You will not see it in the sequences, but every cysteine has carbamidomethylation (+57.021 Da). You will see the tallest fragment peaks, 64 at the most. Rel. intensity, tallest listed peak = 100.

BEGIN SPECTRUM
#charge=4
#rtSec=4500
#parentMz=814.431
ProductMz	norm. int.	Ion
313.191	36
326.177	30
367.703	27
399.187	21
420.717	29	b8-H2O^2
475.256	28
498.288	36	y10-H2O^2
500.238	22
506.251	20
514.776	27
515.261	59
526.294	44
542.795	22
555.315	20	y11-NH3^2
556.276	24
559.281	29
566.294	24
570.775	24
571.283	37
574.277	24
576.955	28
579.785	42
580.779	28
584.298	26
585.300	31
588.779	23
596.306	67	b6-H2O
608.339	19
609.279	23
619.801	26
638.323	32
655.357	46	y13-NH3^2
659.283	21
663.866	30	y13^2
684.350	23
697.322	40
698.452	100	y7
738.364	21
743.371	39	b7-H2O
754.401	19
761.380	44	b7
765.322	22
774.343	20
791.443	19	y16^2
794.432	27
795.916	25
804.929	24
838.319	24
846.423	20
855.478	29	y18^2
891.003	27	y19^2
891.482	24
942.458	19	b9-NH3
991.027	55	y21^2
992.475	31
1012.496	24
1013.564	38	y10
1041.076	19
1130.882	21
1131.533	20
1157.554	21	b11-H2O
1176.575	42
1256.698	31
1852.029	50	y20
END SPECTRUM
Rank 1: EAIKGDFPTSEVEAAGAALAAELEADPAAALKK
Confidence in the match: very likely, 90%
Modifications: none
Chemical formula: C143H232N36O50
Intensity explained: 34%
Backbone bonds with an ion: 9 of 32
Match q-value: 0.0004

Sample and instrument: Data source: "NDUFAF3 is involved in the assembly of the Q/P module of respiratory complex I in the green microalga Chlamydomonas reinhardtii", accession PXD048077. This sample is of Chlamydomonas reinhardtii origin. The sample: material: purified mitochondria; extract: immunoprecipitation eluate. Digestion of the proteins employed trypsin. Spectrometer: Q Exactive.